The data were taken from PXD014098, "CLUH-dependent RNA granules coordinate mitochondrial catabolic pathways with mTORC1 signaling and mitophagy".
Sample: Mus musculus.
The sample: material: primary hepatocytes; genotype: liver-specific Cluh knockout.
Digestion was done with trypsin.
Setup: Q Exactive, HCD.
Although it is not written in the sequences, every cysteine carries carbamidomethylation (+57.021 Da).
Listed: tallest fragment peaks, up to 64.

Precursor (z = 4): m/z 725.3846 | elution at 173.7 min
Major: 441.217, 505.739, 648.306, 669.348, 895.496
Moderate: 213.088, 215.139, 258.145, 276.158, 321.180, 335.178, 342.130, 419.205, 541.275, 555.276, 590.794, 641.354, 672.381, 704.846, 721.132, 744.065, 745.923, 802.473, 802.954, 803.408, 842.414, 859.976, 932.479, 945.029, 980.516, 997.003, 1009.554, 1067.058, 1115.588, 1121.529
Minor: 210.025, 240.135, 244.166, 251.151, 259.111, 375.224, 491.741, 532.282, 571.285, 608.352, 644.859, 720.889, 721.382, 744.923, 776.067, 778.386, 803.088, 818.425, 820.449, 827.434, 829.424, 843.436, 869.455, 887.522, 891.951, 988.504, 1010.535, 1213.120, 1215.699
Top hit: FRDLHPDEVADLFQVTQRVGTVVEK (confidence 0.99)
Mods: none
Monoisotopic mass: 2897.5036 Da
Share of listed intensity explained: 76%
Species: Mus musculus
Measured neutral mass: 2897.509 Da
Order not shown by the fragments: F1-D3, T16-Q17, R18-T21, E24-K25
Fragment ions: 669.348 [b5] | 895.496 [y16++] | 505.739 [b8++] | 648.306 [b11++] | 441.217 [b7++] | 859.976 [y15++] | 744.065 [y20+++] | 419.205 [b3] | 704.846 [b12++] | 1009.554 [y18++] | 745.923 [y13++] | 342.130 [int(PDE)] | 555.276 [b9++] | 721.132 [precursor-NH3++++] | 213.088 [int(PD)] | 945.029 [y17++] | 276.158 [y2] | 802.473 [y14++] | 258.145 [y2-H2O] | 1115.588 [y20++] | 335.178 [b5++] | 1067.058 [y19++] | 641.354 [a5] | 672.381 [y12++] | 842.414 [b14++] | 590.794 [b10++] | 721.382 [precursor-NH3++++ M+1] | 375.224 [y3] | 532.282 [b4] | 778.386 [b13++] | 720.889 [precursor-H2O++++] | 1215.699 [y11] | 891.951 [b15++] | 1213.120 [b21++] | 251.151 [int(LH)] | 827.434 [y22+++] | 887.522 [y8] | 608.352 [y11++]